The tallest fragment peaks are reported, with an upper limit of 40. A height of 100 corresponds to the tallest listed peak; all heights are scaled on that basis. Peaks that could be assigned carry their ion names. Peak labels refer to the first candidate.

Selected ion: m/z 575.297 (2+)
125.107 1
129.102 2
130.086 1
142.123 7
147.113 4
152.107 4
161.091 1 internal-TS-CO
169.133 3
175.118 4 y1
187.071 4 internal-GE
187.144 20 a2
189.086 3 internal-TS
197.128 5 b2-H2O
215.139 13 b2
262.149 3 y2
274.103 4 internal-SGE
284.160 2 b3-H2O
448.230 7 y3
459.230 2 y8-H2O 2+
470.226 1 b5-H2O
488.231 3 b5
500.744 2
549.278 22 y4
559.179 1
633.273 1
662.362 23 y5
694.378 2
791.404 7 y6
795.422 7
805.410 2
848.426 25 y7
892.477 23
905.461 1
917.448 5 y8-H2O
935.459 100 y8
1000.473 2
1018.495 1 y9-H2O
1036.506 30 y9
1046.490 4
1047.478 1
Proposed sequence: LTSGELTWSR - 0.99
PTMs: none
Cleavages seen: 9 of 9
Protein: GTPase-activating protein (LOC113492784, A0A7E5VDD8)
Taxon: Trichoplusia ni

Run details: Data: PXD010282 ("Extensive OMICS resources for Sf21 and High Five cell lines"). The study covers Spodoptera frugiperda and Trichoplusia ni. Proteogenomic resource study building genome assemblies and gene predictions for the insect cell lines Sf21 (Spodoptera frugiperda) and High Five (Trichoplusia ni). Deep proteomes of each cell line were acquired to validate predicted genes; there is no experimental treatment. Recorded for this sample: strain: High Five; material: cells; extract: tryptic peptides, high pH reversed-phase prefractionated; method: MaxQuant Andromeda peak list, HCD FTMS. Proteins were proteolysed with trypsin. The peak lists were processed by MaxQuant, which moves fragments of known charge to their 1+ m/z.